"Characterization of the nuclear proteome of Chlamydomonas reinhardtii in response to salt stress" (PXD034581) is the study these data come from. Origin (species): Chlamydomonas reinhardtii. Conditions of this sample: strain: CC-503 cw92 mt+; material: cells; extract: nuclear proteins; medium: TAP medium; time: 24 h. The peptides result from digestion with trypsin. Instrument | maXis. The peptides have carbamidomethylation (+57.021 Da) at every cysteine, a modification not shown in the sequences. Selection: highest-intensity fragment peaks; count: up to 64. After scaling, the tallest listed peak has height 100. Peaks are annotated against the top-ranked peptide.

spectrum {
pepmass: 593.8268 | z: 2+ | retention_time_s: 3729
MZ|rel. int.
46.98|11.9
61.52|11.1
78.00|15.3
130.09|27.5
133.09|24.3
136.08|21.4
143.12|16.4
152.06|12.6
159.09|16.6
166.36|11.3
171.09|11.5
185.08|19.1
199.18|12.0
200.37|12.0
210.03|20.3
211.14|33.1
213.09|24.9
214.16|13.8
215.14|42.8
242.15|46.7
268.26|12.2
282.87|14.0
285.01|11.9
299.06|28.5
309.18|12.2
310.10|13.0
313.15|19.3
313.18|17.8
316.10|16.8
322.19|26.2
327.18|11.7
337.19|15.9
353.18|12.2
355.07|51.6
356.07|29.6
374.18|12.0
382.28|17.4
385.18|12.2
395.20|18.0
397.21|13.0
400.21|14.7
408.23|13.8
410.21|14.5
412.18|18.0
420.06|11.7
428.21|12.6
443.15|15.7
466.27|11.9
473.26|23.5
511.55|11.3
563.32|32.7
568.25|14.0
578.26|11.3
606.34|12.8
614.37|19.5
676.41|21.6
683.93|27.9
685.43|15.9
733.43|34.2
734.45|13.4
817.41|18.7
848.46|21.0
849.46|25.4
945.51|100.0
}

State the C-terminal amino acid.
Arginine, symbol R.

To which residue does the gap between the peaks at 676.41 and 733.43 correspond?
With a residue mass of 57.02, glycine (G) matches the gap of 57.02.

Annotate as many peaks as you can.
322.19,y2
563.32,y5
676.41,y6
733.43,y7
848.46,y8
945.51,y9
473.26,y9²⁺
242.15,b2
214.16,a2
313.18,int. GLAA

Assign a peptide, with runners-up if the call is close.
{"LQPDGLAAVFR": 0.90}

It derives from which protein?
Uncharacterized protein (CHLRE_01g012350v5, A0A2K3E5I9), residues 1167 to 1177.